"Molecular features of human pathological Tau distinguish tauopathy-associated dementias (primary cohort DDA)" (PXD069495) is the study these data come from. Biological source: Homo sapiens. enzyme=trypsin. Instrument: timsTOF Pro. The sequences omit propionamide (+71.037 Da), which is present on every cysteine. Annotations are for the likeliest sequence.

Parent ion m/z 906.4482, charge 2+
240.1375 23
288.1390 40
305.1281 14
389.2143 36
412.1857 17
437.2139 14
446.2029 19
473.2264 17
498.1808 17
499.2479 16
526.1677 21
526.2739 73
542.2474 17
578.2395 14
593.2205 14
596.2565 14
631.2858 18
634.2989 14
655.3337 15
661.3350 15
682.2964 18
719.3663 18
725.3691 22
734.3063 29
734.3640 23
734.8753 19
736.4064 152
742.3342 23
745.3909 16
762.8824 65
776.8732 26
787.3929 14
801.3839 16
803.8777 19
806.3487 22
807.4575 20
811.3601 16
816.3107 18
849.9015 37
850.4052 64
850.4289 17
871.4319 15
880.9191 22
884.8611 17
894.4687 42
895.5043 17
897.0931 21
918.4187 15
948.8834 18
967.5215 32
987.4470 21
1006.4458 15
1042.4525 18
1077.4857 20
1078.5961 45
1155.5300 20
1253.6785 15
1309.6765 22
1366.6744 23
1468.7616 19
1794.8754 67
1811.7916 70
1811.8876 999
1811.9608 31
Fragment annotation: 389.2143 y3; 526.2739 y4; 736.4064 y6; 807.4575 y7; 894.4687 y8; 1078.5961 y10; 1309.6765 y12; 655.3337 y12^2; 1366.6744 y13; 734.3640 y14^2; 762.8824 y15^2; 849.9015 y16^2; 288.1390 b2; 446.2029 b4; 734.3063 b7; 918.4187 b9; 725.3691 y14-H2O^2; 542.2474 b6-H2O; 987.4470 b10-H2O; 1155.5300 b12-H2O; 1811.8876 parent; 850.4052 y16^2 13C
Ranked matches:
- ICGTGGCLASAPLHQNK (prob. 0.99)
Taxon: Homo sapiens | Residues the ladder does not order: G6-C7, L8-A9, P12-L13, Q15-K17